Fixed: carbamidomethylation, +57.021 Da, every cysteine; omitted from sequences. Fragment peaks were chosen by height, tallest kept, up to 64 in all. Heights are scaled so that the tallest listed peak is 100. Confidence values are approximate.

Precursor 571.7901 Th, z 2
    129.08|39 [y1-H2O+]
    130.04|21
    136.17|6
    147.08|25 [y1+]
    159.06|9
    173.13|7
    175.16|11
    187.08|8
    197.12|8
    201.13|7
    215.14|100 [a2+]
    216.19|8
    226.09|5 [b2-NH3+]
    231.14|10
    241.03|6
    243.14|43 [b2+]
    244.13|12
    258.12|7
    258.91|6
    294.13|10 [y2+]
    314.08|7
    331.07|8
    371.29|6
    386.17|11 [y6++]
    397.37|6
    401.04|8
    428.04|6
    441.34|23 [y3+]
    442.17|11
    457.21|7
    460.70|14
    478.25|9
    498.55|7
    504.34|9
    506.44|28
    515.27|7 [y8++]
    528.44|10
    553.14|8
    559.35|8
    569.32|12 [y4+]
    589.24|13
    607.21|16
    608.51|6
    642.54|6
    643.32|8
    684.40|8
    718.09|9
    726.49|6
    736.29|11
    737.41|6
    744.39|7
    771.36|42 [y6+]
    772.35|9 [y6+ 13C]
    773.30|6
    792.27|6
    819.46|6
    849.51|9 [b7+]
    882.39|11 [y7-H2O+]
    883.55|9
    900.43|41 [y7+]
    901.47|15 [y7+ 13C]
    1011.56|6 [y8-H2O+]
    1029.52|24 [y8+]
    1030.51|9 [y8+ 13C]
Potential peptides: {"LEESDKFFK": "firm"}
Modified residues: none; Formula: C53H79N11O17; Precursor mass error: +0.1 ppm; Share of listed intensity explained: 53%; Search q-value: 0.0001; Protein match: DNA-directed RNA polymerase subunit beta' (rpoC, A0QS66); Residues: 1056-1064

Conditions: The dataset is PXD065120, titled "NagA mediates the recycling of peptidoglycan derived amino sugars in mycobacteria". Taxon: Mycolicibacterium smegmatis. Sample conditions: material: whole cells; medium: Middlebrook 7H9; time: mid-exponential phase (OD600 0.8); genotype: nagA deletion mutant. Protease: trypsin. Tandem mass spectra were obtained on Orbitrap Fusion. Fragment m/z values are accurate only to about 0.5.